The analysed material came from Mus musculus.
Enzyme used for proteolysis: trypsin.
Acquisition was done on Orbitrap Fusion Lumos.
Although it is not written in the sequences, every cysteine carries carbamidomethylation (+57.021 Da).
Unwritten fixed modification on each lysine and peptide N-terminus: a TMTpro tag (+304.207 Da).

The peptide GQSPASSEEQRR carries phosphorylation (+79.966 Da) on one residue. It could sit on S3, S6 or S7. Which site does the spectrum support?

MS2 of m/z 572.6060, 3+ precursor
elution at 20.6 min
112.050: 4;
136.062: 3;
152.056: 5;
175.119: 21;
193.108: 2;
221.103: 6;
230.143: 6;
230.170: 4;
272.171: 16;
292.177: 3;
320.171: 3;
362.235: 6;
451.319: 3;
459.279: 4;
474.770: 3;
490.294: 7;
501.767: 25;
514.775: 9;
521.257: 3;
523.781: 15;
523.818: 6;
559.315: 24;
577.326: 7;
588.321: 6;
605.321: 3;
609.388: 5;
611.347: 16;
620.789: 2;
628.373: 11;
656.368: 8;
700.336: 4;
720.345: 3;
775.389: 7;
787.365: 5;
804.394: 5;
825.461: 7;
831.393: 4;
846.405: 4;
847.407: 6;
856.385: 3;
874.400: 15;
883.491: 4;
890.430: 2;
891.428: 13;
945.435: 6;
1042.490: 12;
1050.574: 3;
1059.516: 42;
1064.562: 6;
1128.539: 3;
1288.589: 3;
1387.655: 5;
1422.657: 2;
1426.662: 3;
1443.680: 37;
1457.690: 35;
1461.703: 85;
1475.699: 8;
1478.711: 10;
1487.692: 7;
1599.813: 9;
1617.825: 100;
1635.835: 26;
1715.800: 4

site: S3 | peptide: GQS(ph)PASSEEQRR. Take y7 at 891.428 and y9 at 1059.516: this evidence fits S3 and not S6. Putting the modification on S3 matches y6 at 804.394, y7 at 891.428 and y9 at 1059.516; putting it on S7 does not.

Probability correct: 0.99
Annotated peaks: 175.119 = y1 | 459.279 = y3 | 230.143 = y3(2+) | 588.321 = y4 | 804.394 = y6 | 891.428 = y7 | 1059.516 = y9 | 362.235 = b1 | 490.294 = b2 | 700.336 = y5-NH3 | 787.365 = y6-NH3 | 874.400 = y7-NH3 | 945.435 = y8-NH3 | 1042.490 = y9-NH3 | 521.257 = y9-H2O(2+) | 1128.539 = y10-H3PO4 | 559.315 = b3-H3PO4 | 656.368 = b4-H3PO4 | 1715.800 = precursor